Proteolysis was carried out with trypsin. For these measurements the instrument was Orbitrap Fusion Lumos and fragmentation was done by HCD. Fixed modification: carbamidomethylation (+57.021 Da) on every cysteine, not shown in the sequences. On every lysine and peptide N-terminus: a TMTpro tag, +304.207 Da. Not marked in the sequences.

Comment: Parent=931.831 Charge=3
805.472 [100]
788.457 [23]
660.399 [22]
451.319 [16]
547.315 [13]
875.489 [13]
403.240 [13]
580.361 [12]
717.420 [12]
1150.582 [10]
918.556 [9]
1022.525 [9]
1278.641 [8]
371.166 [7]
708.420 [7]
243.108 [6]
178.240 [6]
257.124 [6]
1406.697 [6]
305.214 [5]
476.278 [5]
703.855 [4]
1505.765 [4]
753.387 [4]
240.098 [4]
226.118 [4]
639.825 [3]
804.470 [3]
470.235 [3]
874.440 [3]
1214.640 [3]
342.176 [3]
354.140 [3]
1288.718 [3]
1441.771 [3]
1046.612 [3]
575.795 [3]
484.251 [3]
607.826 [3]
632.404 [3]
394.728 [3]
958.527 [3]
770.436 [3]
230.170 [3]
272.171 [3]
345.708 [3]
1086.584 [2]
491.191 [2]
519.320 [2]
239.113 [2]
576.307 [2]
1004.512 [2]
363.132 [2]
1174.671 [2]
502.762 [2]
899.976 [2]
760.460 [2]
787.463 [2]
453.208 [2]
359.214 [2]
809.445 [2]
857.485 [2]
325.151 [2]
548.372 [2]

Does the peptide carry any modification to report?
Yes. Reportable: oxidation on M8.

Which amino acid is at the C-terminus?
Lysine, i.e. K.

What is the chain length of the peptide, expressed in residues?
A total of 20 residues.

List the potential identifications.
GNALGASM(ox)QQQVNQQIPQEK
Certainty: 99%

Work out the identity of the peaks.
805.472 (y4), 788.457 (b6), 660.399 (b4), 451.319 (y1), 547.315 (b3), 875.489 (b7), 403.240 (y4²⁺), 580.361 (y2), 717.420 (b5), 1150.582 (b9), 918.556 (y5), 1022.525 (b8), 1278.641 (b10), 371.166 (internal-NQQ), 708.420 (y3), 243.108 (internal-NQ), 257.124 (internal-QQ), 1406.697 (b11), 305.214 (whole tag), 476.278 (b2), 1505.765 (b12), 226.118 (internal-PQ), 470.235 (internal-QQVN), 1214.640 (b10-CH4SO), 342.176 (internal-QVN), 1288.718 (y8), 1441.771 (b12-CH4SO), 1046.612 (y6), 484.251 (internal-QQQV), 632.404 (a4), 394.728 (y4-NH3²⁺), 958.527 (b8-CH4SO), 345.708 (y3-H2O²⁺), 1086.584 (b9-CH4SO), 491.191 (internal-SM(ox)QQ), 519.320 (a3), 1004.512 (b8-H2O), 363.132 (internal-SM(ox)Q), 1174.671 (y7), 760.460 (a6), 787.463 (y4-H2O), 857.485 (b7-H2O)

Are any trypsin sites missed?
It has none.